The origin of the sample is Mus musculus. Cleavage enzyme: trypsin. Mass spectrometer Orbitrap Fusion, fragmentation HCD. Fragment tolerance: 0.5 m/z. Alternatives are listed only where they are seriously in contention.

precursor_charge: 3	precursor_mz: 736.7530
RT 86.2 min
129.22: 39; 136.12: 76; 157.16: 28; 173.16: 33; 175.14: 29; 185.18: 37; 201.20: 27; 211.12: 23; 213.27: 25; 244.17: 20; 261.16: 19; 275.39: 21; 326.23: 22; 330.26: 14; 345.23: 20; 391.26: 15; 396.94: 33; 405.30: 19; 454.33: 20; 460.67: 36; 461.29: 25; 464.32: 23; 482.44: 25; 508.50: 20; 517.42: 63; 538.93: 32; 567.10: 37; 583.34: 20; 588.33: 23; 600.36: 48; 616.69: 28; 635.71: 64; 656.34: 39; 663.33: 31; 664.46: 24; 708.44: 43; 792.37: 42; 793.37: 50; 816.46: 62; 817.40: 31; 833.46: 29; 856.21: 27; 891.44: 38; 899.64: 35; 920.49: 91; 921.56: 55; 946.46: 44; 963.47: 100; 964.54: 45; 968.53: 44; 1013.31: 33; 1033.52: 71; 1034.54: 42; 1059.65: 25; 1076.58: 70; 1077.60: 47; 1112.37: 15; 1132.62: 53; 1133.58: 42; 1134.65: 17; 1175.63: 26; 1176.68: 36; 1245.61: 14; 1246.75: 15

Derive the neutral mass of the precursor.
From (m/z − 1.00728) × 3 we get 2207.237 Da.

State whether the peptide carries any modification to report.
None to report.

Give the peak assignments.
y5	600.36
y7	816.46
y8	963.47
y8++	482.44
y9	1076.58
y9++	538.93
y10	1175.63
y10++	588.33
b5	663.33
b6	792.37
b6++	396.94
b7	920.49
b7++	460.67
b8	1033.52
b8++	517.42
b9	1132.62
b9++	567.10
b10	1245.61
y5-NH3	583.34
y7 iso1	817.40
b7 iso1	921.56
y8 iso1	964.54
b8 iso1	1034.54
y9 iso1	1077.60
b9 iso1	1133.58

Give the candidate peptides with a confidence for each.
RVFLFEQIVIFSEPLDKK (99%)

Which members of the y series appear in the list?
y5, y7, y8, y9 and y10.

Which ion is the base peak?
The annotation at m/z 963.47 is y8, which stands for the last 8 residues (FSEPLDKK), charge 1+.

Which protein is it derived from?
Triple functional domain protein (Trio, Q0KL02), residues 2187 to 2204.

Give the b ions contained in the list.
b5, b6, b7, b8, b9 and b10.